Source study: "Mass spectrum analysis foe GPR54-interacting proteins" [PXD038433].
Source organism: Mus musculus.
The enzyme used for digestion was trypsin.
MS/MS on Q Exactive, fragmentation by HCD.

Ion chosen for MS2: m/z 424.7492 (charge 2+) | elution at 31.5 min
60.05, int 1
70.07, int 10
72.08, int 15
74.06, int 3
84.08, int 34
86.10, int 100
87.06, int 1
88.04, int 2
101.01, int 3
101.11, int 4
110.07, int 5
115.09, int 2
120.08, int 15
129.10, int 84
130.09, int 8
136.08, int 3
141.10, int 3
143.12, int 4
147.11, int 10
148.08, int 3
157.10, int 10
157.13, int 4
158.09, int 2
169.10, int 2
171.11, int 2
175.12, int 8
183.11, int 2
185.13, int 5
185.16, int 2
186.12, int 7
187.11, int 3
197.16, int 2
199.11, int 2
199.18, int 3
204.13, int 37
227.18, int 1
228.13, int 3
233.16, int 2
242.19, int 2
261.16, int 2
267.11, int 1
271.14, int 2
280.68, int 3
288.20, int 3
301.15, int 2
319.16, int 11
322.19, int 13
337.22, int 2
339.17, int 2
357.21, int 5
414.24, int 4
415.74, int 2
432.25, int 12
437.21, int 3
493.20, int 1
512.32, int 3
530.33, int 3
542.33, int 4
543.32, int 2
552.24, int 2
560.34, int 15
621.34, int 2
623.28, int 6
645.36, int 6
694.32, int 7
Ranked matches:
#1 (+27.99)-FIKIDGK 85%
Chemical formula: C40H65N9O11
Calculated mass: 847.4804 Da
Mass error: +4.1 ppm
Explained intensity: 73%
Cleavages seen: 6 of 6
Protein match: Small ribosomal subunit protein eS4 (Rps4x, P62702)
Location: 69-75
Observed mass: 847.484 Da
Explained peaks: 147.11 y1 | 204.13 y2 | 319.16 y3 | 432.25 y4 | 560.34 y5 | 280.68 y5(2+) | 337.22 y6(2+) | 530.33 b4 | 645.36 b5 | 129.10 y1-H2O | 130.09 y1-NH3 | 186.12 y2-H2O | 187.11 y2-NH3 | 301.15 y3-H2O | 414.24 y4-H2O | 542.33 y5-H2O | 271.14 b2-H2O | 512.32 b4-H2O | 148.08 a1 | 261.16 a2 | 415.74 p-H2O(2+) | 242.19 IK internal | 357.21 KID internal | 84.08 immonium K-NH3 | 86.10 immonium L/I | 88.04 immonium D | 101.11 immonium K | 120.08 immonium F